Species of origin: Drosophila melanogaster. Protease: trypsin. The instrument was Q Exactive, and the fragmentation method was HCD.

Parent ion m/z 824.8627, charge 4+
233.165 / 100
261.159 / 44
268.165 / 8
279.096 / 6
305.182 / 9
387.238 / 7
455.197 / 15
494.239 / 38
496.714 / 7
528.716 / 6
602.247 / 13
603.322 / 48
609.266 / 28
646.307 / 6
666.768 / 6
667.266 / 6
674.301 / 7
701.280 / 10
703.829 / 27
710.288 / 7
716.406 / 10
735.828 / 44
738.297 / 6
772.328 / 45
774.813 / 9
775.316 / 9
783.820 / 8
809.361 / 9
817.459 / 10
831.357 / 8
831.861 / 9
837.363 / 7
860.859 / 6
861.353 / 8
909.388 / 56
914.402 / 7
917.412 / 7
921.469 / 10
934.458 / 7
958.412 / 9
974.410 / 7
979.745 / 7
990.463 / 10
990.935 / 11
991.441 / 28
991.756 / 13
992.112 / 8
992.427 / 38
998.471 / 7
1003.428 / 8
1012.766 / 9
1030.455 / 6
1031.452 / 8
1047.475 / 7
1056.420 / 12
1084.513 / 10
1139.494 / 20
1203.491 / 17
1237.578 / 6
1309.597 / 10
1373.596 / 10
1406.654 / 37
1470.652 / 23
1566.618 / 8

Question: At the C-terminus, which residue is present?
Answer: It is arginine (R).

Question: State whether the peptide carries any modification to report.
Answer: Yes. What should be reported: oxidation on M21.

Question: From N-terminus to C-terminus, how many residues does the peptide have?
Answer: Residue count: 28.

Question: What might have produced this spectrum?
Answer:
- FIVNEGHHYGHGDESFPGLFM[Oxidation]HYDTSMR 99%

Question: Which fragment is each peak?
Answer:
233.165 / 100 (a2)
261.159 / 44 (b2)
268.165 / 8 (int PGL)
279.096 / 6 (int YD)
305.182 / 9 (n/a)
387.238 / 7 (n/a)
455.197 / 15 (y7++)
494.239 / 38 (y4)
496.714 / 7 (y8-CH4SO++)
528.716 / 6 (y8++)
602.247 / 13 (y9++)
603.322 / 48 (n/a)
609.266 / 28 (y5)
646.307 / 6 (b11++)
666.768 / 6 (n/a)
667.266 / 6 (n/a)
674.301 / 7 (n/a)
701.280 / 10 (n/a)
703.829 / 27 (y12-CH4SO++)
710.288 / 7 (n/a)
716.406 / 10 (n/a)
735.828 / 44 (y12++)
738.297 / 6 (n/a)
772.328 / 45 (y6)
774.813 / 9 (n/a)
775.316 / 9 (n/a)
783.820 / 8 (n/a)
809.361 / 9 (y13++)
817.459 / 10 (n/a)
831.357 / 8 (b15-H2O++)
831.861 / 9 (b15-H2O++ isotope)
837.363 / 7 (n/a)
860.859 / 6 (n/a)
861.353 / 8 (n/a)
909.388 / 56 (y7)
914.402 / 7 (n/a)
917.412 / 7 (n/a)
921.469 / 10 (n/a)
934.458 / 7 (b8)
958.412 / 9 (n/a)
974.410 / 7 (n/a)
979.745 / 7 (y25+++)
990.463 / 10 (n/a)
990.935 / 11 (b18++)
991.441 / 28 (n/a)
991.756 / 13 (n/a)
992.112 / 8 (n/a)
992.427 / 38 (y8-CH4SO)
998.471 / 7 (n/a)
1003.428 / 8 (y17++)
1012.766 / 9 (y26+++)
1030.455 / 6 (n/a)
1031.452 / 8 (n/a)
1047.475 / 7 (b19++)
1056.420 / 12 (y8)
1084.513 / 10 (n/a)
1139.494 / 20 (y9-CH4SO)
1203.491 / 17 (y9)
1237.578 / 6 (n/a)
1309.597 / 10 (y11-CH4SO)
1373.596 / 10 (y11)
1406.654 / 37 (y12-CH4SO)
1470.652 / 23 (y12)
1566.618 / 8 (n/a)